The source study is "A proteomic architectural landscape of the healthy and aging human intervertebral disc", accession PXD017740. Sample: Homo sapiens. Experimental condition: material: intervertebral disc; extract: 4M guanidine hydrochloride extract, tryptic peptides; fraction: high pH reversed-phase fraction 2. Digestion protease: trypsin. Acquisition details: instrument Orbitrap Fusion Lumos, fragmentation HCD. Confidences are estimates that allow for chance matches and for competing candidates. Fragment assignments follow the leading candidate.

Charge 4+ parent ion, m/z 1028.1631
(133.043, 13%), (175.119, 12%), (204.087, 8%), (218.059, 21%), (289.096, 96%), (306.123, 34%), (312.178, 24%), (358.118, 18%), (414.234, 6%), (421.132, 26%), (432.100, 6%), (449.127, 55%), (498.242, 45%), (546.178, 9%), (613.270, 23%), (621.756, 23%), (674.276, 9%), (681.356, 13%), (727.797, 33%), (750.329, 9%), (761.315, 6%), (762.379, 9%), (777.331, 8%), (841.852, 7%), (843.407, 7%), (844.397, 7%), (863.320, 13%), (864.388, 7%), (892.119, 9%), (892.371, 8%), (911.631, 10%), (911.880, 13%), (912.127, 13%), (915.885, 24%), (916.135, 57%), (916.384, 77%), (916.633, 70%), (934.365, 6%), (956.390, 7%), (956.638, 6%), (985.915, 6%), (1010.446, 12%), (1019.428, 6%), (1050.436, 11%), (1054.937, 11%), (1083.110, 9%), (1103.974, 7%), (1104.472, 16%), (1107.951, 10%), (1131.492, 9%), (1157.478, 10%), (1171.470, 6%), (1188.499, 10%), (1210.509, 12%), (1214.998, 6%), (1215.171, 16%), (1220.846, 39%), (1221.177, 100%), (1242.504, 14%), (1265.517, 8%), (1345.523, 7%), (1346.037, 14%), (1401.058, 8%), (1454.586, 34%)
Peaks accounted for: y1+ = 175.119 | y2+ = 312.178 | y4+ = 498.242 | y5+ = 613.270 | y6+ = 750.329 | y9+ = 1171.470 | y10+ = 1242.504 | y10++ = 621.756 | y12+ = 1454.586 | y12++ = 727.797 | y13++ = 777.331 | y14++ = 841.852 | y16++ = 985.915 | y17++ = 1050.436 | y18++ = 1107.951 | y19++ = 1157.478 | y20++ = 1214.998 | y21++ = 1265.517 | y31+++ = 1188.499 | y32+++ = 1220.846 | b2+ = 218.059 | b3+ = 289.096 | b4+ = 449.127 | b5+ = 546.178 | b8+ = 863.320 | y23-NH3++ = 1401.058 | a1+ = 133.043 | a4+ = 421.132 | y32+++ iso1 = 1221.177
Proposed sequence: C(+57.02)GAC(+57.02)PPGYSGNGIQC(+57.02)TDVDEC(+57.02)KEVPDAC(+57.02)FNHN(+0.98)GEHR selected as M+1
Confidence: 80%
Runners-up: C(+57.02)GAC(+57.02)PPGYSGN(+0.98)GIQC(+57.02)TDVDEC(+57.02)KEVPDAC(+57.02)FNHN(+0.98)GEHR (10%)